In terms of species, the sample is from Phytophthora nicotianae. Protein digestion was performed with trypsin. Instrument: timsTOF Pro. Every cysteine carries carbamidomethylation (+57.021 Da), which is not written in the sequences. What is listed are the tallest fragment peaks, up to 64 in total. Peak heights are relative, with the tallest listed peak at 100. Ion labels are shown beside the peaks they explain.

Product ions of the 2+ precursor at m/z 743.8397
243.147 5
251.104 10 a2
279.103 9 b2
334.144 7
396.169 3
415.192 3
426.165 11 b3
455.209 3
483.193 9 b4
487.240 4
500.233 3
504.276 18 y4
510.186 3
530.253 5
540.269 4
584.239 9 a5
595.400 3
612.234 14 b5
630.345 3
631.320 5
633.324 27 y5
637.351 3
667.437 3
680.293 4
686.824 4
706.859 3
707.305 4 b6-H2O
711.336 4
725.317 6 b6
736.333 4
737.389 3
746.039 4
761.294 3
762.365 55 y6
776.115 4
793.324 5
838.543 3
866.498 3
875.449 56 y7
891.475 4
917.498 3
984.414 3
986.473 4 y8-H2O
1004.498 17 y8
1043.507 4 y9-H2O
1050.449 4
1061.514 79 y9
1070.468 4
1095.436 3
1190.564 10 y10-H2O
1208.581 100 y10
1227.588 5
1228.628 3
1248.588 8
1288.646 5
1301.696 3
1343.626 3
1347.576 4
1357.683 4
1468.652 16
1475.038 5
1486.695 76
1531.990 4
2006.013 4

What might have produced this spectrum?
DYFGELEEESIR
Posterior probability: 0.99

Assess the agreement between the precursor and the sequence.
Theoretical m/z 743.8385; mass error +1.7 ppm.

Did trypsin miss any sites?
Zero missed sites.

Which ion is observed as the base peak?
That's y10 at m/z 1208.581, in other words the last 10 residues (FGELEEESIR), charge 1+.